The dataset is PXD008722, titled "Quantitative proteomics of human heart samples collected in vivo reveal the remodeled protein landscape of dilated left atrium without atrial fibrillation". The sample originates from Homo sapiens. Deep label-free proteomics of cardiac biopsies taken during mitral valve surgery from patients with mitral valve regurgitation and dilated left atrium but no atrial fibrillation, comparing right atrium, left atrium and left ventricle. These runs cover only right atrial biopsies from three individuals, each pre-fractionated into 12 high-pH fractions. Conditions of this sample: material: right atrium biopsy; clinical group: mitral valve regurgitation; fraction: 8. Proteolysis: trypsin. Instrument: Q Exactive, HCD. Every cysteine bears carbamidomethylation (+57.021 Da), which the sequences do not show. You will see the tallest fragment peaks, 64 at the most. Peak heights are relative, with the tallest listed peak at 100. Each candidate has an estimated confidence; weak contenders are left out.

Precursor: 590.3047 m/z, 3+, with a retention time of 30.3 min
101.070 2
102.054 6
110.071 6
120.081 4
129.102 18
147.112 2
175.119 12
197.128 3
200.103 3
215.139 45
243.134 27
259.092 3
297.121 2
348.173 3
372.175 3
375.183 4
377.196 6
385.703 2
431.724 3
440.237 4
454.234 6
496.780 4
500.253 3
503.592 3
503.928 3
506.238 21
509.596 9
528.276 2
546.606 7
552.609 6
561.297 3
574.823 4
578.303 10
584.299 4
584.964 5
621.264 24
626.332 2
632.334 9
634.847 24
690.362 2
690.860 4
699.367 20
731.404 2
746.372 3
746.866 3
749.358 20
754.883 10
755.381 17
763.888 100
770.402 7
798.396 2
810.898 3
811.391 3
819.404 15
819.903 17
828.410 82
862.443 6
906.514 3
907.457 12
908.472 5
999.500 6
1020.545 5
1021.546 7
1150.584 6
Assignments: 175.119 is y1 | 377.196 is y3 | 506.238 is y4 | 621.264 is y5 | 749.358 is y6 | 375.183 is y6^2 | 862.443 is y7 | 431.724 is y7^2 | 999.500 is y8 | 500.253 is y8^2 | 578.303 is y9^2 | 634.847 is y10^2 | 699.367 is y11^2 | 763.888 is y12^2 | 509.596 is y12^3 | 828.410 is y13^2 | 552.609 is y13^3 | 243.134 is b2 | 372.175 is b3 | 770.402 is b6 | 385.703 is b6^2 | 907.457 is b7 | 454.234 is b7^2 | 1020.545 is b8 | 574.823 is b9^2 | 632.334 is b10^2 | 626.332 is y10-NH3^2 | 690.362 is y11-H2O^2 | 690.860 is y11-NH3^2 | 754.883 is y12-H2O^2 | 755.381 is y12-NH3^2 | 819.404 is y13-H2O^2 | 819.903 is y13-NH3^2 | 215.139 is a2 | 584.299 is prec-H2O^3 | 259.092 is internal-EE | 528.276 is internal-EEIR | 102.054 is immonium E | 110.071 is immonium H
Peptide matches:
1) LEEEIRHLKDEMAR: 99%
Mods: none; Calculated monoisotopic mass: 1767.8938 Da; Intensity explained: 84%; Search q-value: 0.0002; From protein: Desmin (DES, P17661); Precursor neutral mass: 1767.892 Da; Order not fixed by the main ion series: M12-A13